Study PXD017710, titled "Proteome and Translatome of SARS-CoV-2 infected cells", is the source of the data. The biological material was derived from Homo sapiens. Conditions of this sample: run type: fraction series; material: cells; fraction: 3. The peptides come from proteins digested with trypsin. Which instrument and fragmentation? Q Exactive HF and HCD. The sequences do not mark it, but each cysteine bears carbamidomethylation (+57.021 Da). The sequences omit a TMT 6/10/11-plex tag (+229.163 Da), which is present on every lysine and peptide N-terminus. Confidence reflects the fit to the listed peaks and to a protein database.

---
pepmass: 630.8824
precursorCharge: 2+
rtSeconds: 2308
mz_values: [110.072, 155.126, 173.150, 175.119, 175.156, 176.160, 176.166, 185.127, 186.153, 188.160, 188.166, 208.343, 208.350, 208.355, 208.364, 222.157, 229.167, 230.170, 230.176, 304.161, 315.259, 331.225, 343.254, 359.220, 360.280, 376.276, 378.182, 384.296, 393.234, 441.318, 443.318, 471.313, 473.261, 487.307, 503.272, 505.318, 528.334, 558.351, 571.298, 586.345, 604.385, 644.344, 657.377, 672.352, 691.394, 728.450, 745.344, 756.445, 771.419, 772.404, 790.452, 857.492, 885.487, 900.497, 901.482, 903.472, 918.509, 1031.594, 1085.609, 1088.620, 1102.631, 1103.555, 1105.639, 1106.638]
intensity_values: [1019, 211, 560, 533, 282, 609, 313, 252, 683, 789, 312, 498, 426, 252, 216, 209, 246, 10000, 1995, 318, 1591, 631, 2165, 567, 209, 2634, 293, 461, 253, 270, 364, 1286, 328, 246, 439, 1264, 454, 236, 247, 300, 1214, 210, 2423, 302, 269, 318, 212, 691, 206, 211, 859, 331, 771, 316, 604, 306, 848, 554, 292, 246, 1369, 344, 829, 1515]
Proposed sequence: LQGEVEK
Reliability: almost certain, 99%
Calculated mass: 1259.7491 Da | Precursor error: +0.9 ppm | Explained intensity: 58% | Cleavages seen: 6 of 6 | Protein's organism: Homo sapiens | Order not fixed by the main ion series: none
Fragment assignments: [(376.28, "y(1) +K"), (505.32, "y(2) +E"), (604.39, "y(3) +V"), (790.45, "y(5) +GE"), (918.51, "y(6) +Q"), (343.25, "b(1) +L"), (471.31, "b(2) +Q"), (528.33, "b(3) +G"), (657.38, "b(4) +E"), (756.45, "b(5) +V"), (885.49, "b(6) +E"), (487.31, "y(2)-H2O"), (900.50, "y(6)-H2O"), (901.48, "y(6)-NH3"), (315.26, "a(1)"), (443.32, "a(2)"), (728.45, "a(5)"), (857.49, "a(6)"), (230.17, "intact tag")]